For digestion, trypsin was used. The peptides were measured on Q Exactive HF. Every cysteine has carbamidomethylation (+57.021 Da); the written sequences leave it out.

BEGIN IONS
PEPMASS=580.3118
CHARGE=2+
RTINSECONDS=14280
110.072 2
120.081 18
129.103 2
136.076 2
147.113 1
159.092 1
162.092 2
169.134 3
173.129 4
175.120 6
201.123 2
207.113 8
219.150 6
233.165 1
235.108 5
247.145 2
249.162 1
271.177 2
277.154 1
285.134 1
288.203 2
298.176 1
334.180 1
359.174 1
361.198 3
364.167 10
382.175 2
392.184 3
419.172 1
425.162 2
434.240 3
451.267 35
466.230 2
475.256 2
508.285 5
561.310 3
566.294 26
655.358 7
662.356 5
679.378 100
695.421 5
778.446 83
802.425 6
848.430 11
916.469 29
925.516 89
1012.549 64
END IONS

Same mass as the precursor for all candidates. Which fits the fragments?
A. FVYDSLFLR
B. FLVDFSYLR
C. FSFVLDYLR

Result: C, FSFVLDYLR. A count of matched b and y ions gives 4 for A, 5 for B and 10 for C.

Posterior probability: 99%
Annotated peaks: 175.120 y1 | 288.203 y2 | 451.267 y3 | 566.294 y4 | 679.378 y5 | 778.446 y6 | 925.516 y7 | 1012.549 y8 | 235.108 b2 | 382.175 b3 | 271.177 y2-NH3 | 434.240 y3-NH3 | 662.356 y5-NH3 | 364.167 b3-H2O | 207.113 a2 | 219.150 internal-FV-CO | 247.145 internal-FV | 249.162 internal-YL-CO | 277.154 internal-YL | 392.184 internal-LDY | 475.256 internal-FVLD | 120.081 imm. F | 136.076 imm. Y